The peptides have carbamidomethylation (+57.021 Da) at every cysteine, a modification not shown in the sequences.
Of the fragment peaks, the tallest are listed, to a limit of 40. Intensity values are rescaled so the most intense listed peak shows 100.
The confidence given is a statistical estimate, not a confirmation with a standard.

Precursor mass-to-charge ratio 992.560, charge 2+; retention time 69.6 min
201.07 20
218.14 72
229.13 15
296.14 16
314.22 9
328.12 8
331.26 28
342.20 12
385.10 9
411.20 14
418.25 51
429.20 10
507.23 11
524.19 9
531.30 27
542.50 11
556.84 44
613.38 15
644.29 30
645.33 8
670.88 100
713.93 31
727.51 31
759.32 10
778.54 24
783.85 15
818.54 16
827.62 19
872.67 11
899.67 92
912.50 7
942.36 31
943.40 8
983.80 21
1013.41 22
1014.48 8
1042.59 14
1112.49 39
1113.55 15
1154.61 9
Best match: ADLEERLDAVLDILSIAK
Reliability: 0.45
Other possibilities: ADLEERLDAVLDIISIAK (prob. 0.45)
These differ only by I and L, which have the same mass.
Neutral mass: 1983.105 Da
Matched peaks (top candidate): y2-NH3 (201.07), y2 (218.14), y3-NH3 (314.22), y3 (331.26), b4-H2O (411.20), y4 (418.25), b4 (429.20), b9(2+) (507.23), y5 (531.30), b10(2+) (556.84), b11(2+) (613.38), y6 (644.29), y6 M+1 (645.33), b12(2+) (670.88), y13(2+) (713.93), b13(2+) (727.51), y7 (759.32), y14(2+) (778.54), b14(2+) (783.85), b15(2+) (827.62), y8 (872.67), y16(2+) (899.67), b8 (942.36), b8 M+1 (943.40), prec-H2O(2+) (983.80), b9 (1013.41), b9 M+1 (1014.48), y10 (1042.59), b10 (1112.49), b10 M+1 (1113.55)

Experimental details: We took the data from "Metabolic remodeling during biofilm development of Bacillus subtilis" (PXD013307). This one is from Bacillus subtilis subsp. subtilis NCIB 3610 = ATCC 6051 = DSM 10. The sample: strain: NCIB 3610; material: pellicle biofilm cells; time: 32 h. The protein sample was treated with trypsin for digestion. The technique used to fragment the peptides was HCD. Low-resolution MS/MS; allow 0.5 m/z on fragment masses.